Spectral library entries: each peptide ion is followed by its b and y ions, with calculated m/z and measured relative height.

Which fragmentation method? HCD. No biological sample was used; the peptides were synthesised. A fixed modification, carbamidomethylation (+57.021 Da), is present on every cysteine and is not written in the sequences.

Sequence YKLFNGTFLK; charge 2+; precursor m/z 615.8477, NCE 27
147.113;10 (y1)
260.197;4 (y2)
292.166;42 (b2)
405.250;17 (b3)
407.265;4 (y3)
508.313;1 (y4)
534.316;32 (y9++)
552.318;3 (b4)
565.334;7 (y5)
679.377;14 (y6)
824.430;1 (b7)
826.446;43 (y7)
939.530;100 (y8)
971.499;3 (b8)
1067.625;3 (y9)
1084.583;6 (b9)

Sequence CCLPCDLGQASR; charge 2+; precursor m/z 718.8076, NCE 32
175.119;1 (y1)
262.151;2 (y2)
321.069;38 (b2)
333.188;2 (y3)
434.153;15 (b3)
502.235;12 (y9++)
518.268;7 (y5)
558.777;3 (y10++)
631.352;14 (y6)
746.379;5 (y7)
906.410;7 (y8)
1003.463;100 (y9)
1116.547;15 (y10)

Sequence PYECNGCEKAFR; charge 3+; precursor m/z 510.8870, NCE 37
175.119;62 (y1)
261.123;25 (b2)
322.187;43 (y2)
390.166;11 (b3)
393.224;100 (y3)
405.700;10 (y6++)
434.211;17 (y7++)
491.232;20 (y8++)
521.319;57 (y4)
550.197;7 (b4)
571.247;47 (y9++)
635.769;16 (y10++)
650.362;48 (y5)
717.300;15 (y11++)
810.393;27 (y6)
867.414;60 (y7)
981.457;48 (y8)
1141.488;36 (y9)
1270.530;6 (y10)

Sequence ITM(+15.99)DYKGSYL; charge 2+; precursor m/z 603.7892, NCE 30
132.102;59 (y1)
215.139;60 (b2)
295.165;29 (y2)
362.174;4 (b3)
477.201;10 (b4)
496.723;21 (y8++)
538.242;14 (b9++)
547.247;100 (y9++)
567.314;26 (y5)
730.377;30 (y6)
845.404;69 (y7)
912.413;20 (b8)
992.439;84 (y8)
1075.476;22 (b9)
1093.487;43 (y9)

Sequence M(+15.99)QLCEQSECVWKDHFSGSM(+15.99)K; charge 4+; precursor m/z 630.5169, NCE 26
147.113;11 (y1)
276.101;33 (b2)
389.185;28 (b3)
499.892;6 (y12+++)
525.234;22 (y5)
542.906;6 (y13+++)
549.216;17 (b4)
571.917;17 (y14+++)
619.785;33 (y10++)
657.617;11 (y16+++)
669.319;22 (y11++)
672.302;22 (y6)
678.259;11 (b5)
710.961;61 (y17+++)
748.655;72 (y18+++)
749.334;100 (y12++)
813.856;22 (y13++)
857.372;39 (y14++)
924.388;11 (y8)
985.922;11 (y16++)

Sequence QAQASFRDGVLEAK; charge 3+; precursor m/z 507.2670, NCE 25
147.113;10 (y1)
200.103;13 (b2)
218.150;34 (y2)
230.642;2 (y4++)
328.162;2 (b3)
347.193;3 (y3)
444.251;9 (y8++)
460.277;13 (y4)
517.785;35 (y9++)
559.345;2 (y5)
561.301;87 (y10++)
596.820;100 (y11++)
616.366;3 (y6)
660.849;46 (y12++)
687.344;4 (b13++)
696.367;19 (y13++)
731.393;3 (y7)

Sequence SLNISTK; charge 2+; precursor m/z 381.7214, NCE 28
147.113;6 (y1)
201.123;37 (b2)
248.160;11 (y2)
315.166;7 (b3)
335.193;31 (y3)
338.205;2 (y6++)
448.277;14 (y4)
562.320;100 (y5)
675.404;6 (y6)

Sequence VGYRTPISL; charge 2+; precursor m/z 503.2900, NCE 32
132.102;52 (y1)
157.097;7 (b2)
219.134;98 (y2)
289.158;2 (b5++)
320.160;1 (b3)
337.685;16 (b6++)
394.227;2 (b7++)
429.271;2 (y4)
437.743;5 (b8++)
476.262;11 (b4)
530.318;1 (y5)
577.309;20 (b5)
674.362;3 (b6)
686.420;6 (y6)
787.446;100 (b7)
849.483;14 (y7)
874.478;30 (b8)
906.504;42 (y8)

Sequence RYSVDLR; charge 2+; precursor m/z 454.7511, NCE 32
175.119;13 (y1)
288.203;100 (y2)
407.204;1 (b3)
506.272;3 (b4)
589.330;3 (y5)
621.299;79 (b5)
734.383;3 (b6)
752.394;6 (y6)

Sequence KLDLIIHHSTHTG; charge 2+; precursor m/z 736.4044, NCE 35
177.087;11 (y2)
242.186;30 (b2)
314.146;78 (y3)
357.213;65 (b3)
388.675;8 (y7++)
415.194;27 (y4)
470.297;54 (b4)
485.795;8 (b8++)
502.226;43 (y5)
558.301;16 (y10++)
583.381;57 (b5)
615.815;27 (y11++)
639.284;100 (y6)
648.365;27 (b11++)
672.357;22 (y12++)
696.465;27 (b6)
698.888;8 (b12++)
776.343;97 (y7)
833.524;46 (b7)
889.427;65 (y8)
970.583;24 (b8)
1002.512;30 (y9)
1057.615;14 (b9)
1115.596;16 (y10)
1158.663;8 (b10)
1230.623;32 (y11)
1343.707;14 (y12)